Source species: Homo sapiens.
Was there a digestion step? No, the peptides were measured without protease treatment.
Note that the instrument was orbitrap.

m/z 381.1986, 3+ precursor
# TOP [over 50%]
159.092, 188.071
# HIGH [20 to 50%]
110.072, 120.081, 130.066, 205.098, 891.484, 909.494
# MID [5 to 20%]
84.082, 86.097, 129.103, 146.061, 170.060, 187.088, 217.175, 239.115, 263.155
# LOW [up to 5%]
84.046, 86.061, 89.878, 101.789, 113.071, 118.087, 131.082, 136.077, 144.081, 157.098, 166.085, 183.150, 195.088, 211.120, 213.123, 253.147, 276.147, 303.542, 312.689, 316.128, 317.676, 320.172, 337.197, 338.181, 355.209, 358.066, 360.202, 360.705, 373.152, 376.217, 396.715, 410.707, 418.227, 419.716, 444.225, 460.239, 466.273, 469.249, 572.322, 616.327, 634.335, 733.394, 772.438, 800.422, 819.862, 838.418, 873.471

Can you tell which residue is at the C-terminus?
Tryptophan, symbol W.

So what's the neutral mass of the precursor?
1140.574 Da, the result of (m/z minus 1.00728) times 3.

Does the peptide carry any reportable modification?
None.

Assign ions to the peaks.
205.098: y1+ +W, 239.115: b2+ +HT, 338.181: b3+ +V, 466.273: b4+ +K, 838.418: b7+ +WEG, 419.716: b7++, 469.249: b8++ +V, 187.088: y1-H2O+, 320.172: b3-H2O+, 634.335: b5-H2O+, 317.676: b5-H2O++, 410.707: b7-H2O++, 460.239: b8-H2O++, 211.120: a2+, 373.152: int WEG, 444.225: int KWE, 84.046: Imm-E-H2O, 84.082: Imm-K-NH3, 110.072: Imm-H, 159.092: Imm-W

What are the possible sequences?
{"HTVKWEGVW": "98%"}

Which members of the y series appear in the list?
y1.

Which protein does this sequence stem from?
Sorting and assembly machinery component 50 homolog (SAMM50, Q9Y512), residues 224 to 232.